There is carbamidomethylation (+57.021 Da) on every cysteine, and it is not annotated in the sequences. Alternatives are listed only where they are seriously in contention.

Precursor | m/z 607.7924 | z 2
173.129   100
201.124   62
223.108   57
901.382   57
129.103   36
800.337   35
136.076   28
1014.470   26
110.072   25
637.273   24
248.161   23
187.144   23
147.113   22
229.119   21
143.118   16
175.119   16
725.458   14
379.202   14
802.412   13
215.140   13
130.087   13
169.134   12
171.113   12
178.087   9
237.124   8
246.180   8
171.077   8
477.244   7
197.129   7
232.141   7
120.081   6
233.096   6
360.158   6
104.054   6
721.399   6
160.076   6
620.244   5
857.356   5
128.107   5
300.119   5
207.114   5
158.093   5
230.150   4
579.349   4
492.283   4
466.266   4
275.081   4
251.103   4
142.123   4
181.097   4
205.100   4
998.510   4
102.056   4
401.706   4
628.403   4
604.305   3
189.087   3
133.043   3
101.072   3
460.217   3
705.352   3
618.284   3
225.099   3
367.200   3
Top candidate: SIITYCNSTR (confidence 99%)
Mods: only the fixed ones; Calculated mass: 1213.5761 Da; Backbone bonds with an ion: 6 of 9; Source protein: Guanine nucleotide-binding protein subunit gamma (gng-1, Q7RWT0); Position in protein: 54-63; Measured neutral mass: 1213.570 Da
Assignments: 133.043 = imm(C(cam)); 136.076 = imm(Y); 158.093 = y1-NH3; 171.077 = int ST-H2O; 173.129 = a2; 175.119 = y1; 187.144 = int IT-CO; 189.087 = int ST; 197.129 = int IT-H2O; 201.124 = b2; 215.140 = int IT; 275.081 = int CN; 460.217 = y4-NH3; 477.244 = y4; 620.244 = y5-NH3; 637.273 = y5; 800.337 = y6; 901.382 = y7; 1014.470 = y8

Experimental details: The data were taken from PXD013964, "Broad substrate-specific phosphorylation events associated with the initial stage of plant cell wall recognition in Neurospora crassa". Sample: Neurospora crassa. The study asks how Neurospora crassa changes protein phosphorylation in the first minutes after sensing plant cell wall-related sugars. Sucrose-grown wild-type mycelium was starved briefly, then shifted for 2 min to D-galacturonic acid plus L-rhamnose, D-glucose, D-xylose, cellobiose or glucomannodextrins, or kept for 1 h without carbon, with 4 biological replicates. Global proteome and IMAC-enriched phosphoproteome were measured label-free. Sample details: strain: FGSC 2489; genotype: wild type; medium: Vogel's salts, pre-grown on 2% sucrose; treatment: cellobiose; dose: 0.5%; time: 2 minute. The digest was prepared with trypsin. The measurements were made on Q Exactive.